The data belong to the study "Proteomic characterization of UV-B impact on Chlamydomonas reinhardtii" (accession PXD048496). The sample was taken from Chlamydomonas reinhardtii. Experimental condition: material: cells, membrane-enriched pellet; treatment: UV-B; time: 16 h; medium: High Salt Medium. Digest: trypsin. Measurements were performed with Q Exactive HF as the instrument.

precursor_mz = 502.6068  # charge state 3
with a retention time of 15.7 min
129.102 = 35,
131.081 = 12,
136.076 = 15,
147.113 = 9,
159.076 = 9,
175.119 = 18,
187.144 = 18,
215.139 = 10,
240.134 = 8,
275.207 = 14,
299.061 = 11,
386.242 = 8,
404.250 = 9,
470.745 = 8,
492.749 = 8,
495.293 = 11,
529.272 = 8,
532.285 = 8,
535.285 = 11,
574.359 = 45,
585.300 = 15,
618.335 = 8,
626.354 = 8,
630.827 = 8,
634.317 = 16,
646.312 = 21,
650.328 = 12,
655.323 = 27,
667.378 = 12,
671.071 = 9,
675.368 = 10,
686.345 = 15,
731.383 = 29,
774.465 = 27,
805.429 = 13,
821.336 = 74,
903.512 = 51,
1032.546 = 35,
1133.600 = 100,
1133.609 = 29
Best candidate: SATLTEESLAVEKK
P(correct): 0.99
Molecular formula: C64H112N16O25
Explained intensity: 36%
Bonds covered: 9 of 13
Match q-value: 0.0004
Source protein: Uncharacterized protein (CHLRE_06g278255v5, A0A2K3DPC8)
Organism: Chlamydomonas reinhardtii
Observed mass: 1504.799 Da
Peak assignments: 129.102 is y1-H2O, 131.081 is a2, 147.113 is y1, 159.076 is b2, 275.207 is y2, 386.242 is y3-H2O, 404.250 is y3, 574.359 is y5, 774.465 is y7, 903.512 is y8, 1032.546 is y9, 1133.609 is y10